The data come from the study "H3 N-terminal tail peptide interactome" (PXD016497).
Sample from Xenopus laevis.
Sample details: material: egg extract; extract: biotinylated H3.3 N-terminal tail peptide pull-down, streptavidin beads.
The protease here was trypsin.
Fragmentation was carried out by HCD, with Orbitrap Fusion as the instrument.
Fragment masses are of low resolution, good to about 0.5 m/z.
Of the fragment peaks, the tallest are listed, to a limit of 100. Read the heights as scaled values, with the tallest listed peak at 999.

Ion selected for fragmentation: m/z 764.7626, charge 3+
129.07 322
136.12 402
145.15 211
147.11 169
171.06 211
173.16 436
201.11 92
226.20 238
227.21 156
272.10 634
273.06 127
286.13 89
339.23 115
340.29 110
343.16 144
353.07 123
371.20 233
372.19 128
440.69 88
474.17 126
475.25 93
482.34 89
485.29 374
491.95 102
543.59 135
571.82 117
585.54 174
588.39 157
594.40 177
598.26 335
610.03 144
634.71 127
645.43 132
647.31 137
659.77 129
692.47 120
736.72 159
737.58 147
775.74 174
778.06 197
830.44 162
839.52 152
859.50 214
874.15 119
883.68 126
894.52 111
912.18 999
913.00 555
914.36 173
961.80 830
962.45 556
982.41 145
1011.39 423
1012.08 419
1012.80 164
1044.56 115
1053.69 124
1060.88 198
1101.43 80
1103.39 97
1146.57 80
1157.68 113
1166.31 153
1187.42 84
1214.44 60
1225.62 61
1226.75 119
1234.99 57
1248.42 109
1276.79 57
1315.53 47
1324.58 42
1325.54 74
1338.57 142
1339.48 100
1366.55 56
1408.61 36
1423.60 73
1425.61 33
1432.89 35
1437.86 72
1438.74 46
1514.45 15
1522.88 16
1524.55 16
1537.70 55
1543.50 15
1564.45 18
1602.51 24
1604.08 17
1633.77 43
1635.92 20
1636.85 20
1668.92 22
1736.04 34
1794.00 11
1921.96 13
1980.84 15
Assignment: TAVVVGCITDDVRIHDIPKLK - near certain
Modifications: none
Elemental formula: C101H174N28O30S
Monoisotopic mass: 2291.2671 Da
Precursor error: -0.5 ppm
Intensity explained: 39%
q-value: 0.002
Neutral mass: 2291.266 Da
Fragment assignments: 129.07 -> y1-H2O, 145.15 -> a2, 147.11 -> y1, 173.16 -> b2, 272.10 -> b3, 343.16 -> a4, 371.20 -> b4, 482.34 -> y8++, 485.29 -> y4, 598.26 -> y5, 610.03 -> y10++, 775.74 -> y13++, 883.68 -> y15++, 912.18 -> y16++, 961.80 -> y17++, 1011.39 -> y18++, 1060.88 -> y19++, 1425.61 -> b14-NH3, 1921.96 -> y17